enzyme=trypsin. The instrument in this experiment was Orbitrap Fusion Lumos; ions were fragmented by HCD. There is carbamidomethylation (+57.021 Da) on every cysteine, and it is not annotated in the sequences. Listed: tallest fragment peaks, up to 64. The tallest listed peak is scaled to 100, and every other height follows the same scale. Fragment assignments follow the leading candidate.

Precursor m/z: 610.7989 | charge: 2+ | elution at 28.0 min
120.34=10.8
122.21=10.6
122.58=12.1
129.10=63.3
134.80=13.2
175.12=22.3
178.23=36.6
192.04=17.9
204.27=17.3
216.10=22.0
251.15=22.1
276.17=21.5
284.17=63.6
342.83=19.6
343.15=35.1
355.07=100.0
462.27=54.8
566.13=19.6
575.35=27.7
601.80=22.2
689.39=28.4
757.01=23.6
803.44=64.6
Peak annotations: {"y_1": 175.12, "y_2": 276.17, "y_4": 462.27, "y_5": 575.35, "y_6": 689.39, "y_7": 803.44, "precursor-H2O^2": 601.80}
Candidate peptides:
1. SDSQNNLSVTR - secure
Error: +3.2 ppm; Share of listed intensity explained: 33%; Observed mass: 1219.583 Da; Termini: one end was not made by the enzyme; Order taken from the database: S1-Q4, S8-V9